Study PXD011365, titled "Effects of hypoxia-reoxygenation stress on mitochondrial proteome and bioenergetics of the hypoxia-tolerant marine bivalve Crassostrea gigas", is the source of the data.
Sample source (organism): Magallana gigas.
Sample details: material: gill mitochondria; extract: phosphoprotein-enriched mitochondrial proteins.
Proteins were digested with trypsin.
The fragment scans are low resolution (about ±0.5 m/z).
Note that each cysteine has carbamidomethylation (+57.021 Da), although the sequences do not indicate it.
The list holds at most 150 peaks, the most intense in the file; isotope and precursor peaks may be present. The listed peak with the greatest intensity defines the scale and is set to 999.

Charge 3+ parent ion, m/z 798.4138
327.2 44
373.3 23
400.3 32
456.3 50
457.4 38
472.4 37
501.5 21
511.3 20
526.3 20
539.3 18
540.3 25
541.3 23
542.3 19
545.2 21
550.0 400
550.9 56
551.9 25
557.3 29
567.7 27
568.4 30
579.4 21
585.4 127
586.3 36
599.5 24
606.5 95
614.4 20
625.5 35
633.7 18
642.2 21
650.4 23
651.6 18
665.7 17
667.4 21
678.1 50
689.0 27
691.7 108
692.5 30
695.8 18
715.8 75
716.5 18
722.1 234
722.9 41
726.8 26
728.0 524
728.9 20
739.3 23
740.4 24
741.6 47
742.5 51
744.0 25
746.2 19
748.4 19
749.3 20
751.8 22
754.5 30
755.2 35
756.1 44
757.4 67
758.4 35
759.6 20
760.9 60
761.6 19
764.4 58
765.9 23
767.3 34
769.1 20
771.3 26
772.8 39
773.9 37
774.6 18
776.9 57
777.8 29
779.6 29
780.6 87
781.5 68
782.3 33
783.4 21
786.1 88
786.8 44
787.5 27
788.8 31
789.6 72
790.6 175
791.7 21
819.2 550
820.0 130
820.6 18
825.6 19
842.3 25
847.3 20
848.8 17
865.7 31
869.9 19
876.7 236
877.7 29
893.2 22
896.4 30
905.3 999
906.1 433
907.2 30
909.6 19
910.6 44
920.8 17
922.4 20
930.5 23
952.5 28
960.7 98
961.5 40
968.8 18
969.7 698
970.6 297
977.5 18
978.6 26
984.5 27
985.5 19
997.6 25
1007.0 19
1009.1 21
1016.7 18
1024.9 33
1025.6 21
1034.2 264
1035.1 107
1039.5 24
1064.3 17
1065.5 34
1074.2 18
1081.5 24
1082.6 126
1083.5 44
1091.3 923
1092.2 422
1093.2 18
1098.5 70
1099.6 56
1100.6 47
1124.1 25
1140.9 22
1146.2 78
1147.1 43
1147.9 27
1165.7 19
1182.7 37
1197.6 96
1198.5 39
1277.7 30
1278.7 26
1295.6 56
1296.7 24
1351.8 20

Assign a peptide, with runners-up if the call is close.
IVNEEGDGPTGLIPAQQLEEKR, probability 99%

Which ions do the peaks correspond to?
ion	m/z
b3	327.2
b4	456.3
y9(2+)	550.0
b5	585.4
b5 iso1	586.3
y10(2+)	606.5
b6	642.2
y12(2+)	691.7
y20-H2O(3+) or y20-NH3(3+)	722.1
y20(3+)	728.0
b7	757.4
b7 iso1	758.4
y14(2+)	790.6
y15(2+)	819.2
y16(2+)	876.7
y17(2+)	905.3
y7	930.5
y18-H2O(2+)	960.7
y18(2+)	969.7
y19(2+)	1034.2
y20(2+)	1091.3
y9	1098.5
y9 iso1	1099.6
b12	1182.7
b13	1295.6
b13 iso1	1296.7

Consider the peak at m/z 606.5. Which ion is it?
The peak at m/z 606.5 is y10(2+): the last 10 residues (IPAQQLEEKR), charge 2+.

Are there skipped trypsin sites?
Missed sites: 1, after K21.

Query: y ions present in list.
y7, y9, y10, y12, y14, y15, y16, y17, y18, y19 and y20.